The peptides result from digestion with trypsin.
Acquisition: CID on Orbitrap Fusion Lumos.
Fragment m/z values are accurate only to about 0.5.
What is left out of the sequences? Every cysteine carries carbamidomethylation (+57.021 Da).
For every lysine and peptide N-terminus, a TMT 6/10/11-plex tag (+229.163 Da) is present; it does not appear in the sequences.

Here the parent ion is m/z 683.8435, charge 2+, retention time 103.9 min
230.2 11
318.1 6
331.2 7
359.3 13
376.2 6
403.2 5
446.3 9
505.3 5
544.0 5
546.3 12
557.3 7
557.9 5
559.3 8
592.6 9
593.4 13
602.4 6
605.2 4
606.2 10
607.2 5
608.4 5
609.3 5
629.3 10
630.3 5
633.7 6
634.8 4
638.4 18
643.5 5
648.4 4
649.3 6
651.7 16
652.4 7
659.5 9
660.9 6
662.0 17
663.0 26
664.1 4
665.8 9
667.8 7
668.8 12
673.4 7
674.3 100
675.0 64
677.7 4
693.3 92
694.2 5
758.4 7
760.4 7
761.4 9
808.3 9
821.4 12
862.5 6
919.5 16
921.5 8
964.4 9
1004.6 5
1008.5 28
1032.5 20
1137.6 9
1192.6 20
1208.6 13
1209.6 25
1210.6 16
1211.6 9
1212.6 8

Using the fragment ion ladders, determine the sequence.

The 2+ precursor ion, m/z 683.8435, has neutral mass 1365.672 Da.

We read the y series from the C-terminus, starting from water plus a proton (19.018):
y? 505.3: +486.3 = perhaps E + K(+229.16) (order unknown)
y? 606.2: +100.9 = T
y? 693.3: +87.1 = S
y? 808.3: +115.0 = D
y? 921.5: +113.2 = L/I
y? 1008.5: +87.0 = S
Between the last y ion and the whole peptide (MH+): 358.2 = E with the terminal +229.16

Reading the b ions from the N-terminus, with a proton (1.007) as the start:
b1 359.3: +358.3 = E with the terminal +229.16
b2 446.3: +87.0 = S
b3 559.3: +113.0 = L/I
b4 674.3: +115.0 = D
b5 761.4: +87.1 = S
b6 862.5: +101.1 = T
b7 919.5: +57.0 = G
b8 1032.5: +113.0 = L/I
b9 1192.6: +160.1 = C(+57.02)
From the end of the b ladder to the whole peptide (MH+, less water): 156.1 = R

The matching peptide is ESLDSTGLCR; 1365.676 Da is its calculated mass. Telling L from I takes more than these masses.

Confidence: very high, 99%
Peak annotations:
318.1 → y2-NH3
331.2 → a1
359.3 → b1
446.3 → b2
505.3 → y4
559.3 → b3
606.2 → y5
674.3 → b4
675.0 → prec-H2O(2+)
693.3 → y6
694.2 → y6 13C
761.4 → b5
808.3 → y7
862.5 → b6
919.5 → b7
921.5 → y8
1004.6 → a8
1008.5 → y9
1032.5 → b8
1192.6 → b9